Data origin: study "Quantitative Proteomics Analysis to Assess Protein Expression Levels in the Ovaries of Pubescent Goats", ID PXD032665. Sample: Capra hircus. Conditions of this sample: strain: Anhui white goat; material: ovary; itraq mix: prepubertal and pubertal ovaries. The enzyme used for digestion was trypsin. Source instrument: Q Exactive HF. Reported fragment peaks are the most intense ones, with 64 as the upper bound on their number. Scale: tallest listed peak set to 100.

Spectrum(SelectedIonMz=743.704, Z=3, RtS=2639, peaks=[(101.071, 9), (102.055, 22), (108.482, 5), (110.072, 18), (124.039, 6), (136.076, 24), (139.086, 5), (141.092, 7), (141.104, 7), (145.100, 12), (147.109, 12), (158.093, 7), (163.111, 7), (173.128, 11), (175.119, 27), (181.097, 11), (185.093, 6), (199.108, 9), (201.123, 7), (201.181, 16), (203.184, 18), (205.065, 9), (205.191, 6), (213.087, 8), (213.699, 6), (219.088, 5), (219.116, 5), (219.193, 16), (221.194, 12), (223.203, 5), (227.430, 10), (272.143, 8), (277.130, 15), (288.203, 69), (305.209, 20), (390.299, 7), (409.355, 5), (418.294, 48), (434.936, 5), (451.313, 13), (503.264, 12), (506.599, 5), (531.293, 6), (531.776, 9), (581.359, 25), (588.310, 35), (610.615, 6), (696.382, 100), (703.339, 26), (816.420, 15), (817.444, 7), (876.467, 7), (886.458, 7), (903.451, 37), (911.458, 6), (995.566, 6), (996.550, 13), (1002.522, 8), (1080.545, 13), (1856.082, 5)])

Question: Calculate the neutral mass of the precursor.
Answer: With 1.00728 as the proton mass, (m/z − 1.00728) × 3 = 2228.090 Da.

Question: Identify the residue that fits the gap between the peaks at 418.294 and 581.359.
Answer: A difference of 163.065 is observed; it matches tyrosine (Y), residue mass 163.063.

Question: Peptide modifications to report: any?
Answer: Yes. Reportable: an iTRAQ 8-plex tag on the N-terminus and oxidation on M8.

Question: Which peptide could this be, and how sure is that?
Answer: (+304.21)-LYDPTEGM(+15.99)VSIDGQDIR [0.99]

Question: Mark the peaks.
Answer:
Imm-Q: 101.071
Imm-E: 102.055
Imm-Y: 136.076
y1-NH3: 158.093
internal SI-CO: 173.128
y1: 175.119
internal PT-H2O: 181.097
internal DP-CO: 185.093
internal PT: 199.108
internal SI: 201.123
internal GM(+15.99): 205.065
internal DP: 213.087
y2: 288.203
a1: 390.299
b1: 418.294
y4: 531.293
b2: 581.359
y5: 588.310
b3: 696.382
y6: 703.339
y7: 816.420
b5-H2O: 876.467
y8: 903.451
y9: 1002.522
b7: 1080.545

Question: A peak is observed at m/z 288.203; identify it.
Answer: The m/z 288.203 peak is y2, meaning the last 2 residues (IR), charge 1+.

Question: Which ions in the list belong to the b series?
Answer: b1, b2, b3 and b7.